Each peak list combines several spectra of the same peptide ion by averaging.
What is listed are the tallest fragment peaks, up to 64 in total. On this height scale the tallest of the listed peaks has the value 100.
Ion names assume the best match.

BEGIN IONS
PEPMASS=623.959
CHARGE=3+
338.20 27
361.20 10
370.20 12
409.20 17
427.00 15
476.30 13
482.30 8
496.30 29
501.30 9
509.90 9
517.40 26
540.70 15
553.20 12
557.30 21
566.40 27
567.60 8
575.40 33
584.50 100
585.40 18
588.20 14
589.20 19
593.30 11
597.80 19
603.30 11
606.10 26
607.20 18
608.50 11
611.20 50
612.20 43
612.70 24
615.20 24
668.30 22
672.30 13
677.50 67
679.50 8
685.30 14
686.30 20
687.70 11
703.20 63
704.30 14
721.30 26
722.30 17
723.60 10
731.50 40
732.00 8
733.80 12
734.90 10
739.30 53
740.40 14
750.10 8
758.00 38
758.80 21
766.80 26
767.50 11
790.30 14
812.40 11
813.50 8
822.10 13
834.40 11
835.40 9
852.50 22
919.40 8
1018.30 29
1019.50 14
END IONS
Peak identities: 338.20 (y2), 409.20 (y3), 496.30 (y4), 611.20 (y5), 739.30 (y6), 852.50 (y7), 476.30 (y8(2+)), 540.70 (y9(2+)), 584.50 (y10(2+)), 677.50 (y11(2+)), 733.80 (y12(2+)), 703.20 (b6), 790.30 (b7), 919.40 (b8), 1018.30 (b9), 509.90 (b9(2+)), 566.40 (b10(2+)), 731.50 (b13(2+)), 766.80 (b14(2+)), 593.30 (y5-18), 721.30 (y6-18), 685.30 (b6-18), 686.30 (b6-17), 758.00 (b14-18(2+)), 834.40 (y14(2+) or y7-18), 704.30 (b6 iso1), 740.40 (y6 iso1)
Likeliest peptide: SDSNLWSEVLQDSAYR
How sure: 99%
Theoretical neutral mass: 1868.8541 Da
Explained intensity: 57%
Protein match: Probable clathrin heavy chain (chc1, Q10161)
Location: 948-963
Species: Schizosaccharomyces pombe
Residues the ladder does not order: S1-N4, Y15-R16

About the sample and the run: Origin (species): Schizosaccharomyces pombe. Peptides were fragmented with CID. Expect fragment mass errors of up to 0.5 m/z.